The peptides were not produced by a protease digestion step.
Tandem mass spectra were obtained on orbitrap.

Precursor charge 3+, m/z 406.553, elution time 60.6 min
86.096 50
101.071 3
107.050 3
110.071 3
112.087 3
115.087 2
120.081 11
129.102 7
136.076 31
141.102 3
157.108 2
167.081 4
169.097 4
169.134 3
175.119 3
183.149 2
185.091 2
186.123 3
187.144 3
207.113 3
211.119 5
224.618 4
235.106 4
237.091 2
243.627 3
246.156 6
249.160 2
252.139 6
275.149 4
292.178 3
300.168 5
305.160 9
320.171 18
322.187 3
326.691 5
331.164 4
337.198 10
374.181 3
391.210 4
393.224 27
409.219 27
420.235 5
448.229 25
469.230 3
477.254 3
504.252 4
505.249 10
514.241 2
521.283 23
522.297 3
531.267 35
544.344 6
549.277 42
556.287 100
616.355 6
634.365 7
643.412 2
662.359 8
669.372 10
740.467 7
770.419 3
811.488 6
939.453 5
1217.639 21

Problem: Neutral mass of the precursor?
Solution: Computed: 1216.637 Da. Method: (m/z − 1.00728) × 3.

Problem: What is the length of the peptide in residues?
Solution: Number of residues: 9.

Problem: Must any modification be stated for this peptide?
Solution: None to report.

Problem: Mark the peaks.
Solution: y2 at 322.187 | y3 at 393.224 | y4 at 556.287 | y5 at 669.372 | y6 at 770.419 | b2 at 320.171 | b3 at 448.229 | b3²⁺ at 224.618 | b4 at 549.277 | b5 at 662.359 | y2-NH3 at 305.160 | a2 at 292.178 | a3 at 420.235 | a4 at 521.283 | a5 at 634.365 | precursor at 1217.639 | YA-CO internal at 207.113 | YA internal at 235.106 | YAR internal at 391.210 | immonium L/I at 86.096 | immonium Q at 101.071 | immonium R-NH3 at 112.087 | immonium F at 120.081 | immonium Y at 136.076

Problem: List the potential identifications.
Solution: RYQTLYARF (0.99)

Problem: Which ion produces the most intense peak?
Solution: m/z 556.287 corresponds to y4, i.e. the last 4 residues (YARF), charge 1+.